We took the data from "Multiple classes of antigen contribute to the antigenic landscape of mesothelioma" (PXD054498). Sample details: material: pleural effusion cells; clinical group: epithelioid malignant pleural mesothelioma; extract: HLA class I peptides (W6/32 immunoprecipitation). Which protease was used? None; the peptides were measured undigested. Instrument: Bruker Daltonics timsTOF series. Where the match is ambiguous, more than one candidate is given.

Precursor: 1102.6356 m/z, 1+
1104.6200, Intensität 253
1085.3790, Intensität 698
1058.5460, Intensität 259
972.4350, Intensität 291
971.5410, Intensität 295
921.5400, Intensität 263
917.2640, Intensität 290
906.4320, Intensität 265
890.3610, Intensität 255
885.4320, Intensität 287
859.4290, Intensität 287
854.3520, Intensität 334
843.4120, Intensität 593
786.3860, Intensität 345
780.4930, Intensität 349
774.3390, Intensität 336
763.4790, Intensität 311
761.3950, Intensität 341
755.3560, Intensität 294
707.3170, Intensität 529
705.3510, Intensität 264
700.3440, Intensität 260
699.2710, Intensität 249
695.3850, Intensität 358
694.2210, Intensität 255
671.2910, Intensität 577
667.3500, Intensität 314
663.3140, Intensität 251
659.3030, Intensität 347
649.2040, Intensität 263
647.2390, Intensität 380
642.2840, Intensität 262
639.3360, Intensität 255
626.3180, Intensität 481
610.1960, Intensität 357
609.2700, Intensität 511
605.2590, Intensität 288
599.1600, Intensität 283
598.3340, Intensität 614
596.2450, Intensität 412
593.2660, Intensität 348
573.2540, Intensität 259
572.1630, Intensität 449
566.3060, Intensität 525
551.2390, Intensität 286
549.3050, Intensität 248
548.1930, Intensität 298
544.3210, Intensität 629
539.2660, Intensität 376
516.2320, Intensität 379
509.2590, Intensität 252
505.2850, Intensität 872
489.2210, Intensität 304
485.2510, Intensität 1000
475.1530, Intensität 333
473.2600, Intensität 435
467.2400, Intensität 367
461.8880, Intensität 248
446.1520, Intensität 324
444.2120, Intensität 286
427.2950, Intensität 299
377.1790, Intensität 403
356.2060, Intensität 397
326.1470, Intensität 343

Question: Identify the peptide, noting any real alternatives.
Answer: LLEELPILY
Match confidence: almost certain
Alternative assignments: nothing close

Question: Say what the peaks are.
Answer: 505.2850 is y4; 356.2060 is b3 +LLE; 485.2510 is b4 +E; 598.3340 is b5 +L; 695.3850 is b6 +P; 921.5400 is b8 +IL; 971.5410 is y8-H2O; 467.2400 is b4-H2O

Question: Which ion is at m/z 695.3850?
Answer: The peak at m/z 695.3850 comes from b6, that is, the first 6 residues (LLEELP), charge 1+.